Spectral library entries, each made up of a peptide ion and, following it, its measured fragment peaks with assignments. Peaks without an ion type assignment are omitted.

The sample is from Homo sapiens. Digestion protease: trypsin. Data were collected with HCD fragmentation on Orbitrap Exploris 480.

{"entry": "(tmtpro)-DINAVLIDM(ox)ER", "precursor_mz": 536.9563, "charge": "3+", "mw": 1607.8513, "peak_list": {"112.087": [4, "immonium R-NH3"],"158.092": [10, "y1-NH3"],"175.119": [28, "y1"],"287.135": [4, "y2-NH3"],"304.162": [4, "y2"],"305.215": [31, "cleaved tag"],"387.199": [29, "y3-CH4SO"],"420.241": [62, "b1"],"451.197": [8, "y3"],"502.225": [25, "y4-CH4SO"],"505.331": [7, "a2"],"533.325": [34, "b2"],"566.223": [16, "y4"],"615.309": [33, "y5-CH4SO"],"619.373": [8, "a3"],"647.368": [100, "b3"],"679.308": [14, "y5"],"690.411": [14, "a4"],"718.405": [66, "b4"],"728.393": [52, "y6-CH4SO"],"792.391": [12, "y6"],"817.472": [9, "b5"],"827.462": [8, "y7-CH4SO"]}}
Estimated confidence: 0.99

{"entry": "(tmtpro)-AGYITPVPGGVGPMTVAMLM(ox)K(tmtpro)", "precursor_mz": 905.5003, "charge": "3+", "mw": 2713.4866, "peak_list": {"136.076": [15, "immonium Y"],"155.082": [18, "int. PG"],"169.134": [16, "int. PV-CO"],"197.129": [11, "int. PV"],"201.106": [7, "int. PM-CO"],"201.124": [7, "int. TV"],"212.103": [32, "int. PGG"],"229.101": [6, "int. PM"],"305.215": [33, "cleaved tag"],"311.171": [17, "int. VPGG"],"312.138": [17, "int. PMT-H2O"],"330.148": [10, "int. PMT"],"348.257": [6, "a1"],"368.193": [14, "int. PGGVG"],"376.252": [24, "b1"],"433.273": [18, "b2"],"451.320": [63, "y1"],"534.358": [41, "y2-CH4SO"],"568.341": [17, "a3"],"596.337": [78, "b3"],"598.355": [25, "y2"],"647.441": [23, "y3-CH4SO"],"681.425": [12, "a4"],"709.421": [69, "b4"],"711.438": [21, "y3"],"778.482": [21, "y4-CH4SO"],"782.476": [7, "a5"],"792.455": [28, "b5-H2O"],"810.468": [100, "b5"],"842.477": [14, "y4"],"849.519": [29, "y5-CH4SO"],"913.516": [22, "y5"],"948.587": [8, "y6-CH4SO"],"978.598": [18, "a7"],"1006.590": [66, "b7"],"1316.757": [9, "b11"]}}
Estimated confidence: 0.99

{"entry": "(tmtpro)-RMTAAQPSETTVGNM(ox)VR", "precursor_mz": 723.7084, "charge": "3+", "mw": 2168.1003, "peak_list": {"112.087": [19, "immonium R-NH3"],"158.093": [20, "y1-NH3"],"175.119": [100, "y1"],"274.188": [21, "y2"],"305.214": [25, "cleaved tag"],"482.272": [58, "b6^2+"],"528.289": [25, "y5-CH4SO"],"530.801": [19, "b7^2+"],"638.838": [20, "b9^2+"],"691.367": [52, "y6"],"702.374": [42, "prec-CH4SO^3+"],"728.404": [33, "y7-CH4SO"],"747.415": [33, "b4-NH3"],"829.454": [49, "y8-CH4SO"],"835.476": [32, "b5"],"963.539": [56, "b6"],"1045.529": [27, "y10-CH4SO"],"1142.581": [91, "y11-CH4SO"],"1377.695": [23, "b10"]}}
Estimated confidence: 0.99

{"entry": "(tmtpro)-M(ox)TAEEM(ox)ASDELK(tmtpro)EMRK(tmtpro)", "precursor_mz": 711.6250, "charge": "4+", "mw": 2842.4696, "peak_list": {"305.215": [100, "cleaved tag"],"369.735": [33, "y3^2+"],"451.320": [85, "y1"],"452.250": [22, "b1"],"489.297": [14, "b2-CH4SO"],"514.649": [13, "y7^3+"],"553.293": [28, "b2"],"560.336": [19, "b3-CH4SO"],"624.330": [25, "b3"],"689.380": [33, "b4-CH4SO"],"693.392": [11, "int. K(tmtpro)EM"],"738.462": [13, "y3"],"753.379": [25, "b4"],"771.463": [12, "y7^2+"],"818.421": [24, "b5-CH4SO"],"882.419": [15, "b5"],"908.017": [18, "y10^2+"]}}
Estimated confidence: 0.99

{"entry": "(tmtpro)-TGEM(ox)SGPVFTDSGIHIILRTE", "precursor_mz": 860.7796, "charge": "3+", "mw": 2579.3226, "peak_list": {"110.071": [100, "immonium H"],"120.081": [100, "immonium F"],"305.215": [76, "cleaved tag"],"405.211": [14, "y3"],"406.262": [15, "b1"],"463.284": [21, "b2"],"592.324": [37, "b3"],"631.378": [27, "y5"],"744.461": [31, "y6"],"819.418": [26, "b6-CH4SO"],"881.519": [27, "y7"],"883.413": [45, "b6"],"1138.659": [22, "y10"],"1253.690": [16, "y11"],"1354.736": [18, "y12"],"1355.738": [20, "y12 M+1"],"1501.808": [21, "y13"]}}
Estimated confidence: 0.99